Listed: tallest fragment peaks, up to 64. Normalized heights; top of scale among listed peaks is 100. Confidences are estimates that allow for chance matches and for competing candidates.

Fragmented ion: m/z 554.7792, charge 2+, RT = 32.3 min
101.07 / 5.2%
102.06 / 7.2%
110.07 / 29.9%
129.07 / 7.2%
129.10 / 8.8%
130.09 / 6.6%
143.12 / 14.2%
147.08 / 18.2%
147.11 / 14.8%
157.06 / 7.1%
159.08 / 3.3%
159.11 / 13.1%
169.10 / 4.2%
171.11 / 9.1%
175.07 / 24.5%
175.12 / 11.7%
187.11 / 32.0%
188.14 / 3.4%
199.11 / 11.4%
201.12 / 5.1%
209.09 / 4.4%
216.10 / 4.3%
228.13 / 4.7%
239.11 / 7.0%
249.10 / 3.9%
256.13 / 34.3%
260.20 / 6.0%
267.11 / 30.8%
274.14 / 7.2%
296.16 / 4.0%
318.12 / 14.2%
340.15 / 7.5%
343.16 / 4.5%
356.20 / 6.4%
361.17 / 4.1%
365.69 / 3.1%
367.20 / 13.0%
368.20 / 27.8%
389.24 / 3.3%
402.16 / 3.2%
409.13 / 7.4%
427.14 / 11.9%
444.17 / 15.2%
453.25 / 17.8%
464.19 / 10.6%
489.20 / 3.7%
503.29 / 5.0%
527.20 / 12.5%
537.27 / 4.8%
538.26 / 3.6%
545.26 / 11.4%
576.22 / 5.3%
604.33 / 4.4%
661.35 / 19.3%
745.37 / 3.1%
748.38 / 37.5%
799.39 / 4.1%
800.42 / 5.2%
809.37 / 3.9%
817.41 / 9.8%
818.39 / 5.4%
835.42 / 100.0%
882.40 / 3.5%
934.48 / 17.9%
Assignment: SSVSSGTNEIK
Confidence: 99%
Next best: none
Mods: none
Chemical formula: C44H77N13O20
Error: +2.8 ppm
Matched intensity: 54%
Backbone bonds with an ion: 9 of 10
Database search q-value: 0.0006
Order not shown by the fragments: none
Fragment annotation:
- 102.06: immonium E
- 129.10: y1-H2O
- 130.09: y1-NH3
- 147.08: a2
- 147.11: y1
- 157.06: b2-H2O
- 159.08: int(GT)
- 159.11: int(SV-CO)
- 169.10: int(SV-H2O)
- 175.07: b2
- 187.11: int(SV)
- 216.10: int(TN)
- 256.13: b3-H2O
- 260.20: y2
- 274.14: b3
- 343.16: b4-H2O
- 361.17: b4
- 365.69: y7-H2O 2+
- 389.24: y3
- 402.16: int(GTNE)
- 503.29: y4
- 604.33: y5
- 661.35: y6
- 748.38: y7
- 817.41: y8-H2O
- 818.39: y8-NH3
- 835.42: y8
- 934.48: y9

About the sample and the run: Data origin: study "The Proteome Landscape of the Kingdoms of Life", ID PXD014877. The peptides result from digestion with trypsin. Which instrument and fragmentation? Q Exactive and HCD.